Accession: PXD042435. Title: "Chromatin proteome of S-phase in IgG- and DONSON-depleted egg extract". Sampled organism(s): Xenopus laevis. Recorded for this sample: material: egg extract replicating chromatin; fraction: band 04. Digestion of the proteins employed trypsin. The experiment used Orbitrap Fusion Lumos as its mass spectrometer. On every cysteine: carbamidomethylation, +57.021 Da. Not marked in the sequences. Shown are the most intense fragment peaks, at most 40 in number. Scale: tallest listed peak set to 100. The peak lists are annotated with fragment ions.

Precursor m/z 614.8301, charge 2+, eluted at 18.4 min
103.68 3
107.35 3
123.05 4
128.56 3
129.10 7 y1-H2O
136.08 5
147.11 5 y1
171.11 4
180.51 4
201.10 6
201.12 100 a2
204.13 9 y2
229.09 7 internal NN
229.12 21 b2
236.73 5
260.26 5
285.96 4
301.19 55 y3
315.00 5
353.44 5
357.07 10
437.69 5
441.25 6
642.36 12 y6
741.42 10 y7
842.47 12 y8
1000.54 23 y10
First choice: DIGTTVNNLPGK, 0.99
Mass error: -0.2 ppm | Explained intensity: 77% | Backbone bonds with an ion: 7 of 11 | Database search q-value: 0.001 | Source protein: Zinc finger protein 518A (znf518a.L, A0A1L8FJ56) | Species: Xenopus laevis | Observed mass: 1227.646 Da